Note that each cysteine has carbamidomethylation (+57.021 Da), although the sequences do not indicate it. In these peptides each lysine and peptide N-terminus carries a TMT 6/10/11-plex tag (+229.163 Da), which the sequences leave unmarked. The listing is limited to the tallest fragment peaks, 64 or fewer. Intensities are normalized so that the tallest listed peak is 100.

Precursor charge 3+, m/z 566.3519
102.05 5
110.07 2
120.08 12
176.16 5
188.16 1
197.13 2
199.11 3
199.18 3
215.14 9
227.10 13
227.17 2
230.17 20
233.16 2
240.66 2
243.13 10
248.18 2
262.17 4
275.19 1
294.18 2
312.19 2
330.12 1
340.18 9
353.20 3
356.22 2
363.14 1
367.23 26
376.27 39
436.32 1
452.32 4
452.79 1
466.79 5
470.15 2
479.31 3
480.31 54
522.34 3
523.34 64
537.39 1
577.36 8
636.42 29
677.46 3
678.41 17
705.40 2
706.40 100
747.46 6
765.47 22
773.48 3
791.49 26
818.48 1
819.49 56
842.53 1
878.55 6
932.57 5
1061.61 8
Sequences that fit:
1. HLPEILELFK: firm
PTMs: only the fixed ones | Elemental formula: C76[13C]8H135N15[15N]2O19 | Calculated mass: 1696.0329 Da | Mass error: +0.6 ppm | Share of listed intensity explained: 93% | Bond coverage: 9 of 9 | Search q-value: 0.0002 | Protein's organism: Nematostella vectensis | Precursor neutral mass: 1696.034 Da | Order taken from the database: none
Matched peaks:
* 376.27 = y(1)
* 523.34 = y(2)
* 262.17 = y(2)^2
* 636.42 = y(3)
* 765.47 = y(4)
* 878.55 = y(5)
* 367.23 = b(1)
* 480.31 = b(2)
* 240.66 = b(2)^2
* 577.36 = b(3)
* 706.40 = b(4)
* 819.49 = b(5)
* 932.57 = b(6)
* 466.79 = b(6)^2
* 1061.61 = b(7)
* 747.46 = y(4)-H2O
* 452.32 = a(2)
* 678.41 = a(4)
* 791.49 = a(5)
* 199.11 = int. PE-CO
* 199.18 = int. IL-CO
* 215.14 = int. EI-CO
* 227.10 = int. PE
* 227.17 = int. IL
* 243.13 = int. EI
* 340.18 = int. LPE
* 356.22 = int. EIL
* 102.05 = imm. E
* 110.07 = imm. H
* 120.08 = imm. F
* 230.17 = tag ion

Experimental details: Material from Nematostella vectensis was analysed. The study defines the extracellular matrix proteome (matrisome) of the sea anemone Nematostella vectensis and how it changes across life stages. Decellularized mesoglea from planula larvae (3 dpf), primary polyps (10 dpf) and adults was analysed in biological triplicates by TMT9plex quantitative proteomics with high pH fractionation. The sample: material: decellularized mesoglea (extracellular matrix). Digest: trypsin. The instrument was Q Exactive.